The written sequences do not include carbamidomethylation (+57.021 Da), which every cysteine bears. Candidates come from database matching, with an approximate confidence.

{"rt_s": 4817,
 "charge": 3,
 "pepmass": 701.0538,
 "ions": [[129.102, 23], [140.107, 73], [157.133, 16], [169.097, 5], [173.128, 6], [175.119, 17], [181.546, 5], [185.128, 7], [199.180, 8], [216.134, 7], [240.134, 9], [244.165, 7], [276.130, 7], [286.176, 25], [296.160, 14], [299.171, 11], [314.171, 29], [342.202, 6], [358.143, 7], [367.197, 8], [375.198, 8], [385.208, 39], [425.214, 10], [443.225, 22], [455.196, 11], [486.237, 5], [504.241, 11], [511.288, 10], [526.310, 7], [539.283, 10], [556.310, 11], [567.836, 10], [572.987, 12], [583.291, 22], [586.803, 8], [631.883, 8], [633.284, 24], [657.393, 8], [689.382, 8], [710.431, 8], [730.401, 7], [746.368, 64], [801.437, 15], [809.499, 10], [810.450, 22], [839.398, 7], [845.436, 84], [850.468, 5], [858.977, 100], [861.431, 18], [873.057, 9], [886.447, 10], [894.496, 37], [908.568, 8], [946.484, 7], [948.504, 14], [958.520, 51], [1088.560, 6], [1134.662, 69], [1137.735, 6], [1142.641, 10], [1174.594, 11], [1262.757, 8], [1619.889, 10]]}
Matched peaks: 157.133 a1, 169.097 internal AP, 175.119 y1, 286.176 a2, 296.160 b2-H2O, 314.171 b2, 358.143 internal PME, 367.197 b3-H2O, 385.208 b3, 455.196 internal PPME, 486.237 internal PMEK, 526.310 y4, 567.836 y9^2+, 572.987 y14^3+, 583.291 internal PPMEK, 631.883 y10^2+, 710.431 y5, 801.437 y13-H2O^2+, 809.499 y6, 810.450 y13^2+, 839.398 b7, 850.468 y14-NH3^2+, 858.977 y14^2+, 894.496 y15^2+, 908.568 y7, 1134.662 y9, 1262.757 y10, 1619.889 y13
Top candidate: K[Propionyl]EAPPMEKPEVVK[Propionyl]THLR
Estimated probability: 0.70
Next best: [Propionyl]-KEAPPMEKPEVVK[Propionyl]THLR - 0.20
The fragments leave the site open.
Protein: Small ribosomal subunit protein uS19 (RPS15, P62841) | Location: 65-81 | Protein's organism: Homo sapiens | Measured neutral mass: 2100.140 Da

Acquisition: Organisms in this study: Escherichia coli and Homo sapiens. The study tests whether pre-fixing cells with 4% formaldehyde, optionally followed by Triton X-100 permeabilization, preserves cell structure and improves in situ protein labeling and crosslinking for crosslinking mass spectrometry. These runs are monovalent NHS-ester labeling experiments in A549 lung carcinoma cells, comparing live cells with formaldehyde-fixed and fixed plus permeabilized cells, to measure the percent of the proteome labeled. Sample details: strain: A549; material: cells; treatment: 4% formaldehyde fixation; dose: 1 mM labeling reagent; time: 30 min labeling; medium: Ham's F-12K with 10% FBS. The peptides result from digestion with trypsin. The measurements used Orbitrap Eclipse as the mass spectrometer and HCD for fragmentation.